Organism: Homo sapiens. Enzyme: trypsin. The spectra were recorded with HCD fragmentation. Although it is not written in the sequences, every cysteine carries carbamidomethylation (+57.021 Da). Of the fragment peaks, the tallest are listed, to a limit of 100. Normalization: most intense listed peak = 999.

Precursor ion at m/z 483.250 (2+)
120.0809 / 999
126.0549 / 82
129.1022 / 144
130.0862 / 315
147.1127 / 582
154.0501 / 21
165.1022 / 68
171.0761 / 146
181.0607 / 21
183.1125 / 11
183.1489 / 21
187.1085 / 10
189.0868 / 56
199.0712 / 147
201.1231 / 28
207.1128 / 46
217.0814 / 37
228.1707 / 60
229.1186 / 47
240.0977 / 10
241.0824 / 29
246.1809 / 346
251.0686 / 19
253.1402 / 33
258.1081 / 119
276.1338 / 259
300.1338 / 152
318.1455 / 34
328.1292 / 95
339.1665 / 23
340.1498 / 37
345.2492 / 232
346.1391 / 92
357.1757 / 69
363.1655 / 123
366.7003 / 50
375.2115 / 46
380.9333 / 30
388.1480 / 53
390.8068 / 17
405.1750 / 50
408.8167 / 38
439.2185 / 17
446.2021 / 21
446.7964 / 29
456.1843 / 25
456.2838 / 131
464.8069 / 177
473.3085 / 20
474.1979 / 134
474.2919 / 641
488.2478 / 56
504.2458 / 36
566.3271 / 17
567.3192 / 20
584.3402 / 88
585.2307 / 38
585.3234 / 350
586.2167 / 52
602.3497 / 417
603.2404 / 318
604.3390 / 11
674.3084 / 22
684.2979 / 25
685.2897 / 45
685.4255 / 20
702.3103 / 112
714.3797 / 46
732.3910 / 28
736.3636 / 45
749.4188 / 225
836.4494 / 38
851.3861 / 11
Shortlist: {"ESFQQ[Deamidated]VVK": "98%"}
Modified residues: deamidation on Q5
Molecular formula: C43H68N10O15
Monoisotopic mass: 964.4866 Da
Share of listed intensity explained: 78%
Bond coverage: 7 of 7
Taxon: Homo sapiens
Residues whose order the peaks leave open: none
Marked peaks: imm. F (120.0809), y1-H2O (129.1022), y1-NH3 (130.0862), y1 (147.1127), a2 (189.0868), b2-H2O (199.0712), Q[Deamidated]V-CO internal (201.1231), b2 (217.0814), y2-H2O (228.1707), Q[Deamidated]V internal (229.1186), y2 (246.1809), QQ[Deamidated] internal (258.1081), FQ internal (276.1338), y3 (345.2492), b3-H2O (346.1391), QQ[Deamidated]V internal (357.1757), SFQ internal (363.1655), y6-NH3++ (366.7003), y6++ (375.2115), FQQ[Deamidated] internal (405.1750), y4-H2O (456.2838), b4-H2O (474.1979), y4 (474.2919), FQQ[Deamidated]V internal (504.2458), y5-NH3 (585.3234), y5 (602.3497), b5-H2O (603.2404), b6-H2O (702.3103), y6-NH3 (732.3910), y6 (749.4188), y7 (836.4494)